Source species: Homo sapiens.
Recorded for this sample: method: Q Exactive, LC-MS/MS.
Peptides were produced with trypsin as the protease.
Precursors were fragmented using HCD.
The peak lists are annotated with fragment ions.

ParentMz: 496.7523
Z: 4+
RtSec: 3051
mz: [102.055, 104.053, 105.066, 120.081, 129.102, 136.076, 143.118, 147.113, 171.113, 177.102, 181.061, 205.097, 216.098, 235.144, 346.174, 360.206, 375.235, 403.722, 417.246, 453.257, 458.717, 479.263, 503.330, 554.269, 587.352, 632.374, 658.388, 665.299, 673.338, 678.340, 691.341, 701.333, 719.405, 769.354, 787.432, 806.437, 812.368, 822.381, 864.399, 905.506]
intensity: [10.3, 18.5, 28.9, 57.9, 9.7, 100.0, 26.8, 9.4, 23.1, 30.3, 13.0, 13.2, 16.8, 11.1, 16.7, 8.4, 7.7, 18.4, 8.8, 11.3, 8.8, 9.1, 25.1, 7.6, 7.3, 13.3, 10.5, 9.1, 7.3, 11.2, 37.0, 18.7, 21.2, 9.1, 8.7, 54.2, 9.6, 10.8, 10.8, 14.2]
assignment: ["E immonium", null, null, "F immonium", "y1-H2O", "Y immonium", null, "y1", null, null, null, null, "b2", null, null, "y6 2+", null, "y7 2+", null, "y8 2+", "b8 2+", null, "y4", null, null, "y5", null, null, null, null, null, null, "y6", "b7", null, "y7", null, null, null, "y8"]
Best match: SQERPGNFYVSSESIRK
Reliability: firm, 99%
PTMs: none | Formula: C85H134N26O29 | Theoretical neutral mass: 1982.9810 Da | Precursor mass error: -0.5 ppm | Intensity explained: 52% | Bonds covered: 9 of 16 | Taxon: Homo sapiens | Precursor neutral mass: 1982.980 Da